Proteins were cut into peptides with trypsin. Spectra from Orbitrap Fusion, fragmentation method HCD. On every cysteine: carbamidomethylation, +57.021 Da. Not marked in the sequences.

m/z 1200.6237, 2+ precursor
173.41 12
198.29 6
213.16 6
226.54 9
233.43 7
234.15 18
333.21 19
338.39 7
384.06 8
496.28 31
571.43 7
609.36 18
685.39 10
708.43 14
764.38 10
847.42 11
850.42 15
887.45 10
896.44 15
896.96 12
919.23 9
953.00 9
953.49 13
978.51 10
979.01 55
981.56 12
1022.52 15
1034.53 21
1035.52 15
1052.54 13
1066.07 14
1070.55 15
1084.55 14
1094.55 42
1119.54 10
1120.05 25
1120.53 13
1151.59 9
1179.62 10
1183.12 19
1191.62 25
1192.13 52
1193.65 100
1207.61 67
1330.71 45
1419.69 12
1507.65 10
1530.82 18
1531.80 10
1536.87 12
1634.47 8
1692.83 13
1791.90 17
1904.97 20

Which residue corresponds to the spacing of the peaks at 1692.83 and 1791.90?
The difference is 99.07, which corresponds to valine (V), residue mass 99.07.

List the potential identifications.
VIGSSPSGGQSIHPDSSVVLYVSK (very high)

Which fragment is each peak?
ion	m/z
y2	234.15
y3	333.21
y4	496.28
y5	609.36
y6	708.43
y9	981.56
y11	1193.65
y12	1330.71
y14	1530.82
y19^2	979.01
y20^2	1022.52
y22^2	1094.55
b2	213.16
b12	1070.55
b13	1207.61
b15	1419.69
b18	1692.83
b19	1791.90
b19^2	896.44
b20	1904.97
b20^2	953.00
b21^2	1034.53
b12-H2O	1052.54
b19-H2O^2	887.45
a13	1179.62
prec-H2O^2	1191.62
prec-NH3^2	1192.13